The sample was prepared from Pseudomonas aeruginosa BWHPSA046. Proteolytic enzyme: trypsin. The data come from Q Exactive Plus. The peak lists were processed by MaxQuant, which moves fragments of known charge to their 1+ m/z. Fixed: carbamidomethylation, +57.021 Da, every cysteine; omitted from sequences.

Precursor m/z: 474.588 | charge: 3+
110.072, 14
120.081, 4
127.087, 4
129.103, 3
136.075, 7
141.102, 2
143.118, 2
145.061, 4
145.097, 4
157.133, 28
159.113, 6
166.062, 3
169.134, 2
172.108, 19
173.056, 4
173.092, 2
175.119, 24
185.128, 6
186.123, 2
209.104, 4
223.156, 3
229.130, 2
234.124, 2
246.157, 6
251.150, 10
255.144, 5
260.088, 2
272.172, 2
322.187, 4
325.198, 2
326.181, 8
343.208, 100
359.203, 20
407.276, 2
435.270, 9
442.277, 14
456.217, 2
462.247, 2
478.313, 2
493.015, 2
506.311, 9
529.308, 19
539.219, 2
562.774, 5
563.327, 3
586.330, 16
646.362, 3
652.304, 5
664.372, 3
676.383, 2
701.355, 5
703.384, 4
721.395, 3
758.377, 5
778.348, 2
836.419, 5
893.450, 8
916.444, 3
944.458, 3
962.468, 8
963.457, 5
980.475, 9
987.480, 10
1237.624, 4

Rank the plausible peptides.
- AIIHAGTGN(deam)GSVPAR (almost certain, 99%)

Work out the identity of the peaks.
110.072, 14 imm H
120.081, 4 unknown
127.087, 4 unknown
129.103, 3 unknown
136.075, 7 unknown
141.102, 2 unknown
143.118, 2 unknown
145.061, 4 int GS
145.097, 4 unknown
157.133, 28 a2
159.113, 6 unknown
166.062, 3 unknown
169.134, 2 unknown
172.108, 19 y3++
173.056, 4 int GN(deam)
173.092, 2 unknown
175.119, 24 y1
185.128, 6 b2
186.123, 2 unknown
209.104, 4 int HA
223.156, 3 int IH-CO
229.130, 2 y2-NH3
234.124, 2 unknown
246.157, 6 y2
251.150, 10 int IH
255.144, 5 unknown
260.088, 2 int N(deam)GS
272.172, 2 unknown
322.187, 4 int IHA
325.198, 2 y3-H2O
326.181, 8 y3-NH3
343.208, 100 y3
359.203, 20 unknown
407.276, 2 a4
435.270, 9 b4
442.277, 14 y4
456.217, 2 unknown
462.247, 2 unknown
478.313, 2 a5
493.015, 2 unknown
506.311, 9 b5
529.308, 19 y5
539.219, 2 unknown
562.774, 5 y12++
563.327, 3 b6
586.330, 16 y6
646.362, 3 b7-H2O
652.304, 5 unknown
664.372, 3 b7
676.383, 2 unknown
701.355, 5 y7
703.384, 4 b8-H2O
721.395, 3 b8
758.377, 5 y8
778.348, 2 unknown
836.419, 5 b9
893.450, 8 b10
916.444, 3 y10
944.458, 3 unknown
962.468, 8 b11-H2O
963.457, 5 b11-NH3
980.475, 9 b11
987.480, 10 y11
1237.624, 4 y13

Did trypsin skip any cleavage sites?
No.

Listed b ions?
b2, b4, b5, b6, b7, b8, b9, b10 and b11.

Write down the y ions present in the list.
y1, y2, y3, y4, y5, y6, y7, y8, y10, y11, y12 and y13.

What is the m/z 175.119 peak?
Peak at m/z 175.119, assigned y1: the last residue (R), charge 1+.